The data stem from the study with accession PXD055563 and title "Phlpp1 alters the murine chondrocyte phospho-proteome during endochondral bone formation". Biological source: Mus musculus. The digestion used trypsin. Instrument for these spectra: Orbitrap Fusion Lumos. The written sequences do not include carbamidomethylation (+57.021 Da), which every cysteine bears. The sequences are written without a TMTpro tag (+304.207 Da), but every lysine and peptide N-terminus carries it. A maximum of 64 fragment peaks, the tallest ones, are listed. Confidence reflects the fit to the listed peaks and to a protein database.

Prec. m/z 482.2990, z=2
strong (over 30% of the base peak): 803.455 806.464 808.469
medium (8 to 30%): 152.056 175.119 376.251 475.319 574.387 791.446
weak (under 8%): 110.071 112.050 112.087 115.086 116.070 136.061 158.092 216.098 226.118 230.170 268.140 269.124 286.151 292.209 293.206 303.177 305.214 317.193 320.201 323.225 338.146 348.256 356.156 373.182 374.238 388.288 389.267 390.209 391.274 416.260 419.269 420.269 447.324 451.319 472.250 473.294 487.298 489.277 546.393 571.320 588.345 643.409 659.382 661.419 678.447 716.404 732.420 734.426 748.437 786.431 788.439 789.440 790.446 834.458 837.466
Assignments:
mz,ion
175.119,y1 +R
303.177,y3 +AG
416.260,y4 +L
588.345,y6 +AT
376.251,b1 +A
661.419,b4 +ATL
158.092,y1-17
286.151,y3-17
571.320,y6-17
643.409,b4-18
348.256,a1
473.294,precursor-18(2+)
112.087,immonium R-17
305.214,whole tag
Plausible peptides: {"AATLAGR": 0.90}
PTMs: only the fixed ones | Elemental formula: C35[13C]7H75N11[15N]2O12 | Calculated mass: 962.5834 Da | Mass error: +0.1 ppm | Matched intensity: 16% | Bonds covered: 4 of 6 | Protein match: Smoothelin (Smtn, Q921U8) | Observed mass: 962.583 Da